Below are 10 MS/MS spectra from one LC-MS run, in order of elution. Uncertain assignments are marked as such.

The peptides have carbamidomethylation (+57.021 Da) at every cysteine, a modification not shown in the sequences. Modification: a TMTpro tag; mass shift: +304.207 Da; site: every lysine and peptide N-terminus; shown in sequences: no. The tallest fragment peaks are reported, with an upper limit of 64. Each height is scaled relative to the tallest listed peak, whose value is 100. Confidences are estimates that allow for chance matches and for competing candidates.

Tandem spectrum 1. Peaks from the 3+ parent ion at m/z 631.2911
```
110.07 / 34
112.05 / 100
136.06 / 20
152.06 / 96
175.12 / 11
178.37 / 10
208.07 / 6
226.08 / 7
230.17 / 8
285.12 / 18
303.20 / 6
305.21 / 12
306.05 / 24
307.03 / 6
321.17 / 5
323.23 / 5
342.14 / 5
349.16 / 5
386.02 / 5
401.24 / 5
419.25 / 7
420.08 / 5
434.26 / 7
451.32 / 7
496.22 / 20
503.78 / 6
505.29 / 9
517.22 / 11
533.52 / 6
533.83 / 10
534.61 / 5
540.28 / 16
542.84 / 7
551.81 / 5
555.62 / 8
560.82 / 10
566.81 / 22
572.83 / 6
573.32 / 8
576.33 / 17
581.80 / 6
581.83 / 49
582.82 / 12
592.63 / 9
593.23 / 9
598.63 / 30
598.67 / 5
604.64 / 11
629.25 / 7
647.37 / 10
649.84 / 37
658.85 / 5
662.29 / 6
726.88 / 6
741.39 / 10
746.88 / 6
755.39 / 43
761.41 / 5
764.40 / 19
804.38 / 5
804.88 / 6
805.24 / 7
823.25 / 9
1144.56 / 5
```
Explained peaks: 110.07 [Imm-H], 285.12 [y2], 305.21 [intact tag], 342.14 [y3], 349.16 [PGGH internal], 434.26 [b1], 496.22 [y5], 505.29 [b2], 566.81 [b8++], 576.33 [b3], 598.63 [precursor-H3PO4+++], 647.37 [b4], 649.84 [b10-H3PO4++], 662.29 [y7-H3PO4], 726.88 [b12-H3PO4++], 755.39 [b13-H3PO4++], 761.41 [b5], 804.38 [b13++], 804.88 [b13++ 13C]
Putative IDs:
  EAAANTNRPS[+79.9663]PGGHE, 99%
Species: Mus musculus | Residues the ladder does not order: T6-R8, P9-S10, P11-G12, H14-E15

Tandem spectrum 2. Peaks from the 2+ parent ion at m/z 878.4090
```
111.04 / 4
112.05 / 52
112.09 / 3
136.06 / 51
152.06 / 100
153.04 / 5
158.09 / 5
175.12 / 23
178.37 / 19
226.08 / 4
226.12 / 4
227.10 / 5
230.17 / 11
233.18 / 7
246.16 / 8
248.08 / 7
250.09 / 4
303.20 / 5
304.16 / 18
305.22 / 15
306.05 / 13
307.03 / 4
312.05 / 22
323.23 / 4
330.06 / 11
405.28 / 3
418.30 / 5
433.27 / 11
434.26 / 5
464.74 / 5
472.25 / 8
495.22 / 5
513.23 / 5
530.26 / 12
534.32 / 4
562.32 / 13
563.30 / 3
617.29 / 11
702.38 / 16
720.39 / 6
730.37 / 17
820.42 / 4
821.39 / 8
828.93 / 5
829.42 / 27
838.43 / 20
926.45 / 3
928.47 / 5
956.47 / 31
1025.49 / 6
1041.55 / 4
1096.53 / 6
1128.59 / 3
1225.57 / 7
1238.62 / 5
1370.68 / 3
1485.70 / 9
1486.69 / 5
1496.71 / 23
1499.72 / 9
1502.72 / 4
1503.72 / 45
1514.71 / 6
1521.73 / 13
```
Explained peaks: 112.09 [Imm-R-NH3], 158.09 [y1-NH3], 175.12 [y1], 304.16 [y2], 305.22 [intact tag], 405.28 [a1], 433.27 [b1], 513.23 [y4-NH3], 530.26 [y4], 534.32 [a2], 562.32 [b2], 617.29 [y5], 702.38 [b4-H3PO4], 730.37 [y6], 829.42 [precursor-H3PO4++], 928.47 [b6-H3PO4], 956.47 [y8], 1025.49 [y9-H3PO4], 1041.55 [b7-H3PO4], 1096.53 [y10-H3PO4], 1128.59 [b8-H3PO4], 1225.57 [y11-H3PO4]
Putative IDs:
  QEAS[+79.9663]PELSPEER, 99%
Species: Mus musculus | Residues the ladder does not order: A3-S4, P5-E6, P9-E10

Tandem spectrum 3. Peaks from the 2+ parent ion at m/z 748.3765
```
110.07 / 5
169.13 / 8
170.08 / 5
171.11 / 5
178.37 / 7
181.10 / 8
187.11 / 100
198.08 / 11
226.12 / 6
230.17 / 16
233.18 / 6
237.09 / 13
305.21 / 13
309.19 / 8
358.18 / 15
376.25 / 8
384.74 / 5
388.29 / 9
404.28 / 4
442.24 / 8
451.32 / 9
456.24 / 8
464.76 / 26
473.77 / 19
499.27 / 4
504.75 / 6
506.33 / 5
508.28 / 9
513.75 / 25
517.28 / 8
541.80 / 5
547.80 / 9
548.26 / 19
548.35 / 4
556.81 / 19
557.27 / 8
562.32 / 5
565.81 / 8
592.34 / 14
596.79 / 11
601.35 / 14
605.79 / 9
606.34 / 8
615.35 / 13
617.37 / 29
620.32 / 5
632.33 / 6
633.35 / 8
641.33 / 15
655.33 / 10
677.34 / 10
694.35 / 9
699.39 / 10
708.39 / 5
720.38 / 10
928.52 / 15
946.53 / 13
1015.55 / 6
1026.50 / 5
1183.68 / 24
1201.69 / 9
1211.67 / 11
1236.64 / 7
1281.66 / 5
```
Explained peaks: 187.11 [y2], 305.21 [intact tag], 456.24 [b5++], 464.76 [b6-H3PO4++], 504.75 [b6-H2O++], 508.28 [b7-H3PO4++], 513.75 [b6++], 548.26 [b7-H2O++], 548.35 [b2], 556.81 [b8-H3PO4++], 557.27 [b7++], 596.79 [b8-H2O++], 605.79 [b8++], 606.34 [b9-H3PO4++], 617.37 [b3-H3PO4], 655.33 [b9++], 699.39 [precursor-H3PO4++], 928.52 [b6-H3PO4], 1015.55 [b7-H3PO4], 1026.50 [b6], 1211.67 [b9-H3PO4]
Putative IDs:
  SRS[+79.9663]PVDSPVPA, 95%
Species: Mus musculus | Residues the ladder does not order: S1-R2, S3-V5, P10-A11

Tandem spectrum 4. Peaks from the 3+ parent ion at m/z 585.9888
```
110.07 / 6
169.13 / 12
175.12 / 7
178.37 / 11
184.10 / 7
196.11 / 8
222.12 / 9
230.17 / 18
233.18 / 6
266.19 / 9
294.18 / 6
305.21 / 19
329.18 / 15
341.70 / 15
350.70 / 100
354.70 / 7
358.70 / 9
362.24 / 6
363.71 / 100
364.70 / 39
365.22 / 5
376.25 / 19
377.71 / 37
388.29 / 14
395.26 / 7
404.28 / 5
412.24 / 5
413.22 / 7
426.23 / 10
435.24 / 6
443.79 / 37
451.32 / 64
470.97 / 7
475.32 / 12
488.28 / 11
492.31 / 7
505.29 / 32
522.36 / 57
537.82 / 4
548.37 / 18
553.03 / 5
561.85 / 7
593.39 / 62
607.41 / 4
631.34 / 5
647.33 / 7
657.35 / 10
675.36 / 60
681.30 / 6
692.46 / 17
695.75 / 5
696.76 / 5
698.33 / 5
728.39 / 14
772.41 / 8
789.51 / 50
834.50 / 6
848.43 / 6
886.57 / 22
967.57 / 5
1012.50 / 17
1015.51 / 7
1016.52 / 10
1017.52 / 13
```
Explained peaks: 294.18 [PPV internal], 305.21 [intact tag], 365.22 [PPVA internal], 376.25 [b1], 395.26 [y5++], 443.79 [y6++], 451.32 [y1], 492.31 [y7++], 505.29 [b2], 522.36 [y2], 593.39 [y3], 675.36 [b4-H3PO4], 692.46 [y4], 772.41 [b5-H3PO4], 789.51 [y5], 886.57 [y6]
Putative IDs:
  AETS[+79.9663]PPPVAAK, 70%
  AET[+79.9663]SPPPVAAK, 25%
Positional isomers that this scan does not fully resolve.
Species: Mus musculus

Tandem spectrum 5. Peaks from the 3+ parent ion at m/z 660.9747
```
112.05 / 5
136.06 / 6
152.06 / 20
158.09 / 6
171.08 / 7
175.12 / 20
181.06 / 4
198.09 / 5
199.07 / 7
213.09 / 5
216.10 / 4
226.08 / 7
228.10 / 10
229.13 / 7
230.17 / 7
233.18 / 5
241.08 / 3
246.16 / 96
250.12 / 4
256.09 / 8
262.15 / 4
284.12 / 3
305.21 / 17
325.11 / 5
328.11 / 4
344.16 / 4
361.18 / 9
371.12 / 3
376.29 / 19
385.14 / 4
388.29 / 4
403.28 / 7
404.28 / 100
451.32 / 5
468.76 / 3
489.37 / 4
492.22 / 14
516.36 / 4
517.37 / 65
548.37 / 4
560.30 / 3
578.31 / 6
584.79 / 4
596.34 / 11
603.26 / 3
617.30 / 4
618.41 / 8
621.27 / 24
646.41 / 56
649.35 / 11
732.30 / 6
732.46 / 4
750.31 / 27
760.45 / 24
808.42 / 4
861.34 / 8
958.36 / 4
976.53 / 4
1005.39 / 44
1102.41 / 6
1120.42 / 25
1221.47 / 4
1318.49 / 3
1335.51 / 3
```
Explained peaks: 158.09 [y1-NH3], 171.08 [S[-18.0106]E-CO internal], 175.12 [y1], 181.06 [S[-18.0106]E-H2O internal], 198.09 [NT-H2O internal], 199.07 [S[-18.0106]E internal], 216.10 [NT internal], 229.13 [y2-NH3], 246.16 [y2], 256.09 [GS[-18.0106]E internal], 305.21 [intact tag], 328.11 [S[-18.0106]EE internal], 344.16 [y3-NH3], 361.18 [y3], 371.12 [DGS[-18.0106]E internal], 376.29 [a1], 385.14 [GS[-18.0106]EE internal], 404.28 [b1], 489.37 [a2], 492.22 [y4], 517.37 [b2], 603.26 [y5-H2O], 618.41 [a3], 621.27 [y5], 646.41 [b3], 732.30 [y6-H2O], 732.46 [a4], 750.31 [y6], 760.45 [b4], 861.34 [y7-H2O], 976.53 [b6], 1005.39 [y9], 1102.41 [y10-H2O], 1120.42 [y10], 1221.47 [y11], 1318.49 [y12-NH3], 1335.51 [y12]
Putative IDs:
  VIENTDGS[-18.0106]EEEMDAR, 70%
  VIENTDGSE[-18.0106]EEMDAR, 20%
Positional isomers that this scan does not fully resolve.
Species: Mus musculus

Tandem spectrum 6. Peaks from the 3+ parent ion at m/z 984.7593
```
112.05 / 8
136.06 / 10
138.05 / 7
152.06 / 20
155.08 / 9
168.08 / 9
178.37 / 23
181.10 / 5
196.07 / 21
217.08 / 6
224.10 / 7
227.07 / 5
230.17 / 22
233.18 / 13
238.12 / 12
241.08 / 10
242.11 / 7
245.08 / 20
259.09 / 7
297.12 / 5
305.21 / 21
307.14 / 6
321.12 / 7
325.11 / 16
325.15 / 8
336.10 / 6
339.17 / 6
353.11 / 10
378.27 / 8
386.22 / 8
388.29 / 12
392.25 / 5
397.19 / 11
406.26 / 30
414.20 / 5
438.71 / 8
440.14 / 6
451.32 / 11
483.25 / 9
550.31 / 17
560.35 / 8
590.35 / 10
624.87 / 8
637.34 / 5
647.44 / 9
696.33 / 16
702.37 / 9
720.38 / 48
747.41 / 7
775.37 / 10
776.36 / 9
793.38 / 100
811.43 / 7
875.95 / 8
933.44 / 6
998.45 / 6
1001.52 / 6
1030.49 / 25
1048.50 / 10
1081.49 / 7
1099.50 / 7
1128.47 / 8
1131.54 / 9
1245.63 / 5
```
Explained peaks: 224.10 [PGS-H2O internal], 242.11 [PGS internal], 305.21 [intact tag], 336.10 [T[+79.9663]PG internal], 392.25 [b1], 397.19 [y7++], 414.20 [PGSTA internal], 438.71 [y8-H3PO4++], 550.31 [b3], 637.34 [b4], 696.33 [y6], 720.38 [b5-H3PO4], 775.37 [y7-H2O], 776.36 [y7-NH3], 793.38 [y7], 933.44 [y9-H3PO4], 998.45 [b7-H2O], 1030.49 [y10-H3PO4], 1099.50 [b8-H3PO4], 1128.47 [y10], 1131.54 [y11-H3PO4]
Putative IDs:
  SGTST[+79.9663]PTT[+79.9663]PGSTAITPGT[+79.9663]PPSYSSR, 55%
  SGTST[+79.9663]PT[+79.9663]TPGSTAITPGT[+79.9663]PPSYSSR, 30%
Positional isomers that this scan does not fully resolve.
Species: Mus musculus

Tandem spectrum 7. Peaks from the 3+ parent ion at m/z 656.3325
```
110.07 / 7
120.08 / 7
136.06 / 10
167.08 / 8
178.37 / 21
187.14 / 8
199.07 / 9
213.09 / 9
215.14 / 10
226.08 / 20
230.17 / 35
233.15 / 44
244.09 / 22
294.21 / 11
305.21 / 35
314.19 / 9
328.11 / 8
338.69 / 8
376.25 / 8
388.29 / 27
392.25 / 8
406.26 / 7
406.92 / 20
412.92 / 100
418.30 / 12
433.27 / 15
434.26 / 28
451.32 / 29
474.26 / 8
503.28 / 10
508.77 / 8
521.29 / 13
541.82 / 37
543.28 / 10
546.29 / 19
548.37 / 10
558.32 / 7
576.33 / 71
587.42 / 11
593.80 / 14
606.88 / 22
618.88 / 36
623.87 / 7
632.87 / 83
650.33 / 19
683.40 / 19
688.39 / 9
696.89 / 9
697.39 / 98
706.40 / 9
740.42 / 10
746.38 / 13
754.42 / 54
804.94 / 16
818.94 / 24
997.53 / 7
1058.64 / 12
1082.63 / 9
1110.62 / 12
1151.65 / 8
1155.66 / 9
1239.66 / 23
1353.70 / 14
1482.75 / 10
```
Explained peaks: 215.14 [y2-H2O], 226.08 [EN-H2O internal], 233.15 [y2], 244.09 [EN internal], 305.21 [intact tag], 406.26 [a1], 434.26 [b1], 503.28 [b2-H2O], 521.29 [b2], 541.82 [b4++], 576.33 [b5-H3PO4++], 632.87 [b6-H3PO4++], 650.33 [b3], 697.39 [b7-H3PO4++], 746.38 [b7++], 754.42 [b8-H3PO4++], 818.94 [b9-H3PO4++], 1082.63 [b4], 1151.65 [b5-H3PO4]
Putative IDs:
  ESEKS[+79.9663]LENETL, 99%
Species: Mus musculus | Residues the ladder does not order: S5-E7, N8-E9, T10-L11

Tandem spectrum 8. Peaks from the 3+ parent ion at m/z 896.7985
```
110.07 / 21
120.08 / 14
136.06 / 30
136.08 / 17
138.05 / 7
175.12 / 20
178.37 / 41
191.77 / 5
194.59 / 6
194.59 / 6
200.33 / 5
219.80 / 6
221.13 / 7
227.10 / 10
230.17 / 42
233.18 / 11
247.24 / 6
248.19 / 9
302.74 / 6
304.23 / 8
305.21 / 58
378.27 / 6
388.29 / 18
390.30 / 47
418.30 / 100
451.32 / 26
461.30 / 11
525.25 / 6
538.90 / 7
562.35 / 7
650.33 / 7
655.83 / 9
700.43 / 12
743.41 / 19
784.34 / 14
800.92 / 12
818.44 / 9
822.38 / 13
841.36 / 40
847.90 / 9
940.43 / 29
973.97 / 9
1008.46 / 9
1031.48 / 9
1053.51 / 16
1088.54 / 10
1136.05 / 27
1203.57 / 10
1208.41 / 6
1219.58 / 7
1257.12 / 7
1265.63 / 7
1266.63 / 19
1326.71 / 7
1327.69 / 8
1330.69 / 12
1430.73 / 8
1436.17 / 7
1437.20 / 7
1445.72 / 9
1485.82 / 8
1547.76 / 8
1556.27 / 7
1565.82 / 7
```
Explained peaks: 136.08 [Imm-Y], 175.12 [y1], 305.21 [intact tag], 390.30 [a1], 418.30 [b1], 743.41 [y10++], 784.34 [y6], 800.92 [y11++], 818.44 [b9++], 841.36 [y7], 940.43 [y8], 1053.51 [y9], 1088.54 [b7], 1136.05 [y17++], 1203.57 [b8], 1485.82 [y10]
Putative IDs:
  LPLDDDDDKIVGGYTCQR, 90%
Species: Mus musculus | Residues the ladder does not order: P2-D7, G13-Q17

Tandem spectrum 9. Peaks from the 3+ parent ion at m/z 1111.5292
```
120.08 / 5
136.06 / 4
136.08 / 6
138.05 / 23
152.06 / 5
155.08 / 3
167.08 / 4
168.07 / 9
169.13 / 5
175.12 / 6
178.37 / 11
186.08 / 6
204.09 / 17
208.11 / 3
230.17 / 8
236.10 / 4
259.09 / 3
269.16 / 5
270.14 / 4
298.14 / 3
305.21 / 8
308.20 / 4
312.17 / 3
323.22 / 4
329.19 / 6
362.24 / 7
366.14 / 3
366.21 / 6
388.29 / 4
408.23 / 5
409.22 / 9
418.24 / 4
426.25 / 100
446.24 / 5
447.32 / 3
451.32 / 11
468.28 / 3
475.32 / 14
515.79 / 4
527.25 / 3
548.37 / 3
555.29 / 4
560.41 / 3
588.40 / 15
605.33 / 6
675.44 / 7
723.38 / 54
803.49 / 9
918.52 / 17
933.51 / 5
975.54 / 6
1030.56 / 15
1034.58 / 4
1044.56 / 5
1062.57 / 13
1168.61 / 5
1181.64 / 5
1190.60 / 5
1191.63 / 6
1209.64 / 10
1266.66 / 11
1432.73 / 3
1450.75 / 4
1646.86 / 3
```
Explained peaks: 120.08 [Imm-F], 155.08 [GP internal], 175.12 [y1], 298.14 [PAE internal], 305.21 [intact tag], 308.20 [PPL internal], 312.17 [y3-NH3], 329.19 [y3], 362.24 [b1], 408.23 [y4-H2O], 409.22 [y4-NH3], 426.25 [y4], 447.32 [a2], 475.32 [b2], 515.79 [y10++], 527.25 [PVSGGE internal], 555.29 [y5], 560.41 [a3], 588.40 [b3], 605.33 [PPLPAE internal], 675.44 [b4], 723.38 [y7], 803.49 [b5], 933.51 [y9], 1030.56 [y10], 1044.56 [b8-NH3], 1191.63 [b9-NH3], 1432.73 [b12-NH3]
Putative IDs:
  GLLSQNGSFGPSPVSGGECS[+79.9663]PPLPAEPPGR, 70%
  GLLSQNGSFGPS[+79.9663]PVSGGECSPPLPAEPPGR, 10%
  GLLSQNGSFGPSPVS[+79.9663]GGECSPPLPAEPPGR, 10%
Positional isomers that this scan does not fully resolve.
Species: Mus musculus

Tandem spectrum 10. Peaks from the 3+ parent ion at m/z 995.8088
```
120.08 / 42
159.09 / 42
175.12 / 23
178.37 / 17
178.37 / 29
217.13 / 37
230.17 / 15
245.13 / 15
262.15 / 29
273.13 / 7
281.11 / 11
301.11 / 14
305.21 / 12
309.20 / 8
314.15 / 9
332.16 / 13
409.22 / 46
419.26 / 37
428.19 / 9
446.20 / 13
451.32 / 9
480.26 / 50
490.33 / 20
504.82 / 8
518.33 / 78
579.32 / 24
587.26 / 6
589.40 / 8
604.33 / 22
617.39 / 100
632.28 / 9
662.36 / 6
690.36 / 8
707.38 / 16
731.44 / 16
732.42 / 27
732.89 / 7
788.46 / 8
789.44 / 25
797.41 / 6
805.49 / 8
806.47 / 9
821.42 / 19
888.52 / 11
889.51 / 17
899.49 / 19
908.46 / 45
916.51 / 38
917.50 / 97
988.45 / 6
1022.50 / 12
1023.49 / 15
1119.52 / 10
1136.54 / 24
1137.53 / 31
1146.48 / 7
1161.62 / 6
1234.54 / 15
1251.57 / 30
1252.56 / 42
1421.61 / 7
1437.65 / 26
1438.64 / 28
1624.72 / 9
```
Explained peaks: 120.08 [Imm-F], 159.09 [Imm-W], 175.12 [y1], 245.13 [y2-NH3], 262.15 [y2], 301.11 [N[+0.9840]GQ internal], 305.21 [intact tag], 314.15 [PFS-H2O internal], 332.16 [PFS internal], 409.22 [y3], 419.26 [b1], 446.20 [PFSN internal], 480.26 [y4], 490.33 [a2], 518.33 [b2], 579.32 [y5], 589.40 [a3], 617.39 [b3], 632.28 [PFSNW internal], 690.36 [y6-NH3], 707.38 [y6], 732.42 [b4], 789.44 [b5], 821.42 [y7], 889.51 [a6], 899.49 [b6-H2O], 908.46 [y8], 917.50 [b6], 1022.50 [y9], 1119.52 [y10-NH3], 1136.54 [y10], 1161.62 [b8], 1234.54 [y21++], 1251.57 [y11], 1437.65 [y12], 1438.64 [y12 13C]
Putative IDs:
  NVVN[+0.9840]GQPFSNWWDNNSNQVAFSR, 95%
Residues the ladder does not order: P7-F8, S9-W11

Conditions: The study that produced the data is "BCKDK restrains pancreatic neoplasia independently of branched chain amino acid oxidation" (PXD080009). The material is from Mus musculus. The protein sample was treated with trypsin for digestion. Mass spectrometer Orbitrap Fusion Lumos, fragmentation HCD.